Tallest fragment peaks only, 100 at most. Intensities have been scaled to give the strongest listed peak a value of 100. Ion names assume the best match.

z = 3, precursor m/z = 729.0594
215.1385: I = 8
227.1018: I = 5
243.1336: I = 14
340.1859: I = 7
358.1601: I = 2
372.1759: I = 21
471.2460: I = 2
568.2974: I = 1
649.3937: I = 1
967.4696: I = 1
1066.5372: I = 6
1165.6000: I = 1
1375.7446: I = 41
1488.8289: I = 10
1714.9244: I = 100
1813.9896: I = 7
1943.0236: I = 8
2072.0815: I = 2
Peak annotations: 967.4696 = y8 | 1066.5372 = y9 +V | 1165.6000 = y10 +V | 1375.7446 = y12 +PL | 1488.8289 = y13 +L | 1714.9244 = y15 +PE | 1813.9896 = y16 +V | 1943.0236 = y17 +E | 2072.0815 = y18 +E | 243.1336 = b2 +IE | 372.1759 = b3 +E | 471.2460 = b4 +V | 568.2974 = b5 +P | 215.1385 = a2 | 227.1018 = int. PE | 340.1859 = int. PEL | 358.1601 = int. EEV | 649.3937 = int. PELPLV
Call: IEEVPELPLVVEDKVEGYK
Certainty: 99%
Mass error: -0.1 ppm; Share of listed intensity explained: 100%; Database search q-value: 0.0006; From protein: Large ribosomal subunit protein uL4 (Rpl4, Q9D8E6); Protein positions: 144-162; Measured neutral mass: 2184.156 Da

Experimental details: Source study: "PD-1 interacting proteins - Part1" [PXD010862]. The sample was prepared from Mus musculus. The sample: material: CD4+ effector T cells; extract: Strep-Tactin affinity purification of PD-1 complexes. The protease used was trypsin. MS instrument: Orbitrap Fusion Lumos. The software merged each recognised isotope cluster into one peak at charge 1.